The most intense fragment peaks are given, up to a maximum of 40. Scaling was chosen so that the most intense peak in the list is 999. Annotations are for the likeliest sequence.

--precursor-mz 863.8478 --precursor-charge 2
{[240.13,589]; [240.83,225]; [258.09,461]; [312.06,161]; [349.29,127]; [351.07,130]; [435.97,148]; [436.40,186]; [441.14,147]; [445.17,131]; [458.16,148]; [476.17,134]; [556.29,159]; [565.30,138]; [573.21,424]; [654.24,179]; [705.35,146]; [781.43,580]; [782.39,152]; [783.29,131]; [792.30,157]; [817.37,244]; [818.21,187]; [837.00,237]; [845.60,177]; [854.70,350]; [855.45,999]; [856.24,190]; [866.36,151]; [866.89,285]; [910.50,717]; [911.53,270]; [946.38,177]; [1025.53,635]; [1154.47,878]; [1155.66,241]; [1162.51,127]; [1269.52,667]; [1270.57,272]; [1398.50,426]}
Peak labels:
ion	m/z
y3 +SSR	349.29
y4 +S	436.40
y5 +E	565.30
y7 +SE	781.43
y8 +E	910.50
y9 +D	1025.53
y10 +E	1154.47
y11 +D	1269.52
y12 +E	1398.50
b2 +KE	258.09
b4 +AE	458.16
b5 +D	573.21
b7 +ED	817.37
b8 +E	946.38
b10 +SE	1162.51
b2-H2O	240.13
b3-NH3	312.06
b4-NH3	441.14
b5-NH3	556.29
precursor-H2O++	854.70
y7 13C	782.39
y8 13C	911.53
y10 13C	1155.66
y11 13C	1270.57
First choice: KEAEDEDESEESSSR
Estimated confidence: 99%
Formula: C65H103N19O36 | Theoretical neutral mass: 1725.6813 Da | Precursor error: -0.2 ppm | Share of listed intensity explained: 70% | Bond coverage: 10 of 14 | Observed mass: 1725.681 Da | Order not fixed by the main ion series: K1-E2, S9-E10, S13-R15

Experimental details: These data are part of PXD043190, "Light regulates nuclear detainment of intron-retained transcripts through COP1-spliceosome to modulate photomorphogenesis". The biological source of the sample is Arabidopsis thaliana. Recorded for this sample: genotype: DCS6 overexpression (YFP tag); treatment: immunoprecipitation bait DCS6 (YFP tag). Digestion was done with trypsin. MS instrument: Orbitrap Fusion | fragmentation: HCD. MS2 resolution: low (0.5 m/z tolerance).